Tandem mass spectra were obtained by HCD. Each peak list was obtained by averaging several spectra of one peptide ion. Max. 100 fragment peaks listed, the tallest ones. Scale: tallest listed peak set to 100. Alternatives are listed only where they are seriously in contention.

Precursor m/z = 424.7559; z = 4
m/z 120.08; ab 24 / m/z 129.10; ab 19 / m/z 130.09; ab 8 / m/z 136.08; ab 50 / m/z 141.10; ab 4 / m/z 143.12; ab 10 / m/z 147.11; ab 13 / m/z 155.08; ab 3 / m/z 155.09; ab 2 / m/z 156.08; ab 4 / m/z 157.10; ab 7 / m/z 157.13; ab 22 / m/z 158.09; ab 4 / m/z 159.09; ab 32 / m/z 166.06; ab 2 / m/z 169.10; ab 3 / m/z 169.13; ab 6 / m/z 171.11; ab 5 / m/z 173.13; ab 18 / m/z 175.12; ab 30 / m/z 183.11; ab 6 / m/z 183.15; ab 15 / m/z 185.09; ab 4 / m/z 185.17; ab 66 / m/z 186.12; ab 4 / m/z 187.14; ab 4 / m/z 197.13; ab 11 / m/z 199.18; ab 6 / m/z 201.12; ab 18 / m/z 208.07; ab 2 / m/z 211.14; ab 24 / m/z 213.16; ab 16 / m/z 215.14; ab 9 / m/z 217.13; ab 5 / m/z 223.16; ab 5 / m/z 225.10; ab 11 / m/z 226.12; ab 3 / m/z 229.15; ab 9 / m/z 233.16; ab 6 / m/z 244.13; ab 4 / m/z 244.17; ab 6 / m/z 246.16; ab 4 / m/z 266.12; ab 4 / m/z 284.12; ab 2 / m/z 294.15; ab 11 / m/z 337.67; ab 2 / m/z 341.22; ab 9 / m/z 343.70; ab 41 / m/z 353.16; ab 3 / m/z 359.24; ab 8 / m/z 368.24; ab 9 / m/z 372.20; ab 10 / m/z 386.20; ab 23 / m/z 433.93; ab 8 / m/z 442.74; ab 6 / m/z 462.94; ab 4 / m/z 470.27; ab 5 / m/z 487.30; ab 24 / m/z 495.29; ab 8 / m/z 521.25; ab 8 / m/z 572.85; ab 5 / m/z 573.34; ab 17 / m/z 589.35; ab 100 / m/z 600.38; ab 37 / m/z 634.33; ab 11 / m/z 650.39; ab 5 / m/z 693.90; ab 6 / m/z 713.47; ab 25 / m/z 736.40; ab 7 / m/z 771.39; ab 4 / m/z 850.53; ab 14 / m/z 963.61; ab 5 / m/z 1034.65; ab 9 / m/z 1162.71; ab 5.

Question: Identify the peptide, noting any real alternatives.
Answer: {"LVPSHQAIHLLQIAR": "99%"}

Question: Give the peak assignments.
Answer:
158.09,y1-NH3
175.12,y1
185.17,a2
213.16,b2
246.16,y2
353.16,int. SHQ
359.24,y3
433.93,y11^3
462.94,y12^3
470.27,y4-NH3
487.30,y4
495.29,y13^3
521.25,int. PSHQA
573.34,y10-NH3^2
600.38,y5
634.33,int. PSHQAI
650.39,y11^2
693.90,y12^2
713.47,y6
850.53,y7
963.61,y8
1034.65,y9
1162.71,y10

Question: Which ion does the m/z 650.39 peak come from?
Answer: The m/z 650.39 peak is y11^2, meaning the last 11 residues (HQAIHLLQIAR), charge 2+.